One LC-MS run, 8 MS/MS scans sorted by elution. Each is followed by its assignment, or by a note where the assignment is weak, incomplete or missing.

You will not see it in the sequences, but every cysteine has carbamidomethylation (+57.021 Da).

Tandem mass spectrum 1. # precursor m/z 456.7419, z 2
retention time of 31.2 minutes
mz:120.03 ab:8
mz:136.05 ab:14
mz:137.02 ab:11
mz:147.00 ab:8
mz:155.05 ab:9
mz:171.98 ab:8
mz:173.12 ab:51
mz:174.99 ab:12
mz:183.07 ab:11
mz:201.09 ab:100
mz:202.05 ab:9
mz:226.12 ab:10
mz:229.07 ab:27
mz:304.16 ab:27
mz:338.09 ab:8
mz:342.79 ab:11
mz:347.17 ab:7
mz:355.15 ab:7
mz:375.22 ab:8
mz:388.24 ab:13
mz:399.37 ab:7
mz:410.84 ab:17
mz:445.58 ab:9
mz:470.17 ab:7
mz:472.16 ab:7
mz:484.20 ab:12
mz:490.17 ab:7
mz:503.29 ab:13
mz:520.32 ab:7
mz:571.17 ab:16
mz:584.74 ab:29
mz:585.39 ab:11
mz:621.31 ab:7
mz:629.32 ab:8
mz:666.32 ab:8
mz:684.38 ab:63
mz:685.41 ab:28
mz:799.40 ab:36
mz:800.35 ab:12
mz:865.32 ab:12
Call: IDLTDEAK(+8)
Conf.: secure
Cleavages seen: 7 of 7
Fragment ions: y(1) 155.05 | y(2) 226.12 | y(3) 355.15 | y(4) 470.17 | y(5) 571.17 | y(6) 684.38 | y(6)++ 342.79 | y(7) 799.40 | b(2) 229.07 | y(3)-NH3 338.09 | y(6)-H2O 666.32 | a(2) 201.09 | y(6) 13C 685.41 | y(7) 13C 800.35

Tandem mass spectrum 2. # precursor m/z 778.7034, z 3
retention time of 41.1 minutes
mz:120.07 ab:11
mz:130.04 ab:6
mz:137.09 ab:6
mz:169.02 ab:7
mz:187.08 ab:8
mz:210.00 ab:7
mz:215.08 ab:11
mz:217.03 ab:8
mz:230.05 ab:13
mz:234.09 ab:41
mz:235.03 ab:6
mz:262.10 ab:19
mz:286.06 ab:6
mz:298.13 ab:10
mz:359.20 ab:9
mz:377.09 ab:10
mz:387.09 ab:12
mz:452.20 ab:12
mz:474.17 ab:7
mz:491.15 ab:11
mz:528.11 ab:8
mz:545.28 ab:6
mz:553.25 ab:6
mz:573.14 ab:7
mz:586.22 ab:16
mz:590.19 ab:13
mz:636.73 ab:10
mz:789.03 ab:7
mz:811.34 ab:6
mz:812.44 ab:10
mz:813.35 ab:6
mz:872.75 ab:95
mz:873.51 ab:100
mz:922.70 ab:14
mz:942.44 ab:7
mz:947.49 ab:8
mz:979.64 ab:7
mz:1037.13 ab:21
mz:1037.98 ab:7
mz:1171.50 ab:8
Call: NFDNVPAEEEEIK(+8)EETPAEK(+8)
Conf.: probable
Cleavages seen: 9 of 19
Fragment ions: y(4) 452.20 | y(5) 553.25 | y(7) 811.34 | y(8) 947.49 | y(13)++ 789.03 | y(15)++ 872.75 | y(16)++ 922.70 | y(17)++ 979.64 | y(18)++ 1037.13 | b(2) 262.10 | b(3) 377.09 | b(4) 491.15 | b(5) 590.19 | y(1)-H2O 137.09 | y(10)-H2O++ 586.22 | a(2) 234.09 | imm F 120.07

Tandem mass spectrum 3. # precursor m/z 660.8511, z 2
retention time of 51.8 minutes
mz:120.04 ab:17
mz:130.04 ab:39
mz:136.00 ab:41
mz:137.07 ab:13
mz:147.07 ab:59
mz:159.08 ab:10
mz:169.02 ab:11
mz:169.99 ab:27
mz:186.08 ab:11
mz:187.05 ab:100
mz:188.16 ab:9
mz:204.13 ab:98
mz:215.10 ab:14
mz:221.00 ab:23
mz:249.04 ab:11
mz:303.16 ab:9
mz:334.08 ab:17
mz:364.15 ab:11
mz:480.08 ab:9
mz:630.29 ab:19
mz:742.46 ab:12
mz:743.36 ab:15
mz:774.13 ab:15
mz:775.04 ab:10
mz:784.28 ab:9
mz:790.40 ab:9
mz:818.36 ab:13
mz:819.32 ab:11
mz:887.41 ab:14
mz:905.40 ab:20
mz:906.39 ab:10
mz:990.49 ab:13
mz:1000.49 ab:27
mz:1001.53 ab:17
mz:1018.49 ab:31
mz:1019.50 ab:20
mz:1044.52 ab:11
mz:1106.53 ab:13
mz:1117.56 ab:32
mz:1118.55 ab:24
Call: YGLLYHASLVGQ
Conf.: secure
Cleavages seen: 7 of 11
Termini: one end was not made by the enzyme
Fragment ions: y(1) 147.07 | y(2) 204.13 | y(3) 303.16 | b(2) 221.00 | b(3) 334.08 | b(7) 818.36 | b(8) 905.40 | b(9) 1018.49 | b(10) 1117.56 | y(1)-NH3 130.04 | y(2)-H2O 186.08 | y(2)-NH3 187.05 | b(8)-H2O 887.41 | b(9)-H2O 1000.49 | a(7) 790.40 | a(9) 990.49 | b(8) 13C 906.39 | b(9)-H2O 13C 1001.53 | b(9) 13C 1019.50 | b(10) 13C 1118.55

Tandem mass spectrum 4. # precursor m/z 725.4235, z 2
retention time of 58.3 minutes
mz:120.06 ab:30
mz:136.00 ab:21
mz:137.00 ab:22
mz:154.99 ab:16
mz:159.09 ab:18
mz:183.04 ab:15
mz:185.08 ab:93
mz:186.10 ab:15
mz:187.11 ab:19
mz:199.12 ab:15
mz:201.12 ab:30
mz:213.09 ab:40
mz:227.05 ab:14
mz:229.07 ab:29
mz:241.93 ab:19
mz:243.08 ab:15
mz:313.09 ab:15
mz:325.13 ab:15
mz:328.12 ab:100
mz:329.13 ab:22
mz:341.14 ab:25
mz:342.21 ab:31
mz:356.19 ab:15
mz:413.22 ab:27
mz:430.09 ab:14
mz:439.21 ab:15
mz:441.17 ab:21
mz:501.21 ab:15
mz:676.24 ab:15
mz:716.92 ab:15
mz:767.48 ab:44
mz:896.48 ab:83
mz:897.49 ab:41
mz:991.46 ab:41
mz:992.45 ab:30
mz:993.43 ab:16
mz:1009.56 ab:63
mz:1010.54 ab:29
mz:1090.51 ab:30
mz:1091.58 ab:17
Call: LVDLLESQLNAVK(+8)
Conf.: secure
Cleavages seen: 9 of 12
Fragment ions: y(1) 154.99 | y(3) 325.13 | y(4) 439.21 | y(6)++ 341.14 | y(7) 767.48 | y(8) 896.48 | y(9) 1009.56 | b(2) 213.09 | b(3) 328.12 | b(4) 441.17 | y(1)-H2O 137.00 | a(2) 185.08 | a(4) 413.22 | y(8) 13C 897.49 | y(9) 13C 1010.54

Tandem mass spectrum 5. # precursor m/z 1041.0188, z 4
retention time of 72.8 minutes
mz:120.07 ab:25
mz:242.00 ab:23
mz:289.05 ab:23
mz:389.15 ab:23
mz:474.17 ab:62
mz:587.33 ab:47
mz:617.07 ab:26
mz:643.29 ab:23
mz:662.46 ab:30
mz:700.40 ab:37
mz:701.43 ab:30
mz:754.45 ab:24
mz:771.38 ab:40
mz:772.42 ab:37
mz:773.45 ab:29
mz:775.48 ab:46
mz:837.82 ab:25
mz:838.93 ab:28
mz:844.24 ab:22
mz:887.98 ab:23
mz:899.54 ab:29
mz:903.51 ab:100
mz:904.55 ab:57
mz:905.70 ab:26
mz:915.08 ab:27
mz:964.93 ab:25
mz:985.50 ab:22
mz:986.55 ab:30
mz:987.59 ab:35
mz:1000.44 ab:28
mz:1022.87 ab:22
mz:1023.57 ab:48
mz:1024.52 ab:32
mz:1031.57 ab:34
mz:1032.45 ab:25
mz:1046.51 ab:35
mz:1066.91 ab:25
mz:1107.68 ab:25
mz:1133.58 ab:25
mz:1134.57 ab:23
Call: RQYTIIQPEATDEEVEAAINDVN(deam)GQQIFSQALLNANR via the M+1 peak
Conf.: favoured
Other candidates: RQYTIIQPEATDEEVEAAIN(deam)DVNGQQIFSQALLNANR via the M+1 peak - outside chance
Fragment ions, assuming the first: y(2) 289.05 | y(4) 474.17 | y(5) 587.33 | y(6) 700.40 | y(7) 771.38 | y(8) 899.54 | y(9) 986.55 | y(10) 1133.58 | b(5) 662.46 | b(6) 775.48 | b(7) 903.51 | b(8) 1000.44 | b(17)++ 987.59 | b(18)++ 1022.87 | y(7)-NH3 754.45 | b(14)++ or y(15)++ 837.82 | imm F 120.07 | b(7) 13C 904.55

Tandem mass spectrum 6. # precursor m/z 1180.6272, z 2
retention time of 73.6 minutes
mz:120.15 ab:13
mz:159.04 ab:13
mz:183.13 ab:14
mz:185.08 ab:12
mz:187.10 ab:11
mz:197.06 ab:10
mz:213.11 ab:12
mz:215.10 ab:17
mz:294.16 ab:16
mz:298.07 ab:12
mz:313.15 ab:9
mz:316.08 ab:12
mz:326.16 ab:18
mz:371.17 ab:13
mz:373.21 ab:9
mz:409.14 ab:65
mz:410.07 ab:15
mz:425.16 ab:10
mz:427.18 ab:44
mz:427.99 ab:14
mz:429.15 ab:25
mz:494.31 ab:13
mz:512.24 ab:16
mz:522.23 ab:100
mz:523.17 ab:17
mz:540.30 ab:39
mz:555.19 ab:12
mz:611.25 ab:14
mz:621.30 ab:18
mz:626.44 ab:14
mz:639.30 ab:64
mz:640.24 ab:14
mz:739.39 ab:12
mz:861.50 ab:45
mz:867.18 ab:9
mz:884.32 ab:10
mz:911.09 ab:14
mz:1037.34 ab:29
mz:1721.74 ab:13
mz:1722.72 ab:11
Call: DPITIVPAEDGSGAGAAVIAALSEK(+8)
Conf.: probable
Cleavages seen: 9 of 24
Fragment ions: y(3) 371.17 | y(5) 555.19 | y(6) 626.44 | y(7) 739.39 | y(19) 1721.74 | y(19)++ 861.50 | y(20)++ 911.09 | b(2) 213.11 | b(3) 326.16 | b(4) 427.18 | b(5) 540.30 | b(6) 639.30 | b(4)-H2O 409.14 | b(5)-H2O 522.23 | b(6)-H2O 621.30 | a(2) 185.08 | a(3) 298.07 | a(5) 512.24 | a(6) 611.25 | b(4)-H2O 13C 410.07 | b(4) 13C 427.99 | b(5)-H2O 13C 523.17 | b(6) 13C 640.24 | y(19) 13C 1722.72

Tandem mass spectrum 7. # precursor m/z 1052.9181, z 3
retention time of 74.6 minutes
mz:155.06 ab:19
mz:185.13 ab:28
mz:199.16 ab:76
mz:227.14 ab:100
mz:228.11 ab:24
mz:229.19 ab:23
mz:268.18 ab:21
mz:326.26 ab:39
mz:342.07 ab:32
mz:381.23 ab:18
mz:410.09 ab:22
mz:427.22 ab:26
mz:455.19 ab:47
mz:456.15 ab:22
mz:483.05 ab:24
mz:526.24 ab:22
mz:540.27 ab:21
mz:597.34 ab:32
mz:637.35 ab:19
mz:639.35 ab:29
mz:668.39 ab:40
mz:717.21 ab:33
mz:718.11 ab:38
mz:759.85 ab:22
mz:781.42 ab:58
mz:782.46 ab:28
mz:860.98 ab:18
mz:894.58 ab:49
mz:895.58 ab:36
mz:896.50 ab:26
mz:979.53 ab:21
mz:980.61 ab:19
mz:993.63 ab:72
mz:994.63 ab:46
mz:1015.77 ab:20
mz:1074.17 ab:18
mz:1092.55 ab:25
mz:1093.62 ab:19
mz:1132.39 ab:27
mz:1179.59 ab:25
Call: ILVELAQQQDR(+10)EIGDGTTSVVIIASELLK(+8)
Conf.: secure
Cleavages seen: 14 of 28
Fragment ions: y(1) 155.06 | y(2) 268.18 | y(3) 381.23 | y(5) 597.34 | y(6) 668.39 | y(7) 781.42 | y(8) 894.58 | y(9) 993.63 | y(10) 1092.55 | b(2) 227.14 | b(3) 326.26 | b(4) 455.19 | b(6) 639.35 | b(12)++ 717.21 | b(21)++ 1132.39 | a(2) 199.16 | a(4) 427.22 | y(11) or b(22)-H2O++ 1179.59 | y(7) 13C 782.46 | y(9) 13C 994.63 | y(10) 13C 1093.62

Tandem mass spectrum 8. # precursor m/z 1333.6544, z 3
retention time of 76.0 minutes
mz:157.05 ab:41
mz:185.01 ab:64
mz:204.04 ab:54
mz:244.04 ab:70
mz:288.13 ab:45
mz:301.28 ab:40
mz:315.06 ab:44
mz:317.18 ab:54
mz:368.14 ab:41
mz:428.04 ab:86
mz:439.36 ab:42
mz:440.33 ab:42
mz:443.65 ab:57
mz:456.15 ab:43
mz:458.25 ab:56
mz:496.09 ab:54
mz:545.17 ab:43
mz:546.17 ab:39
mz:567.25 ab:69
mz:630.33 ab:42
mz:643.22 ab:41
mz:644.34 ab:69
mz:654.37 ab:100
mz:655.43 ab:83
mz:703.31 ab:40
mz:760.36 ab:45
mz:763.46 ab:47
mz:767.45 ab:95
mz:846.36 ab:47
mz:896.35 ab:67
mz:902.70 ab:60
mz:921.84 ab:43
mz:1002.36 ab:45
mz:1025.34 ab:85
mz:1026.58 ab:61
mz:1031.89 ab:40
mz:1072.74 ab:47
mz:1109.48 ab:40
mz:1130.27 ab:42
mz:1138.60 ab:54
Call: LADQCDGLQGFLFTHSLGGGTGSGLGSLLLEELSAEYGK via the M+1 peak
Conf.: probable
Cleavages seen: 12 of 38
Fragment ions: y(2) 204.04 | y(4) 496.09 | y(5) 567.25 | y(6) 654.37 | y(7) 767.45 | y(8) 896.35 | y(9) 1025.34 | y(10) 1138.60 | b(2) 185.01 | b(4) 428.04 | b(6) 703.31 | b(7) 760.36 | a(2) 157.05

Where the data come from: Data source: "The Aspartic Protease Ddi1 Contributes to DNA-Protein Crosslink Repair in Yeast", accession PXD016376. This one is from Saccharomyces cerevisiae. Conditions of this sample: material: chromatin fraction. Peptides were generated by digestion with trypsin. Tandem mass spectra were obtained on Orbitrap Fusion by means of HCD fragmentation. The fragment scans are low resolution (about ±0.5 m/z).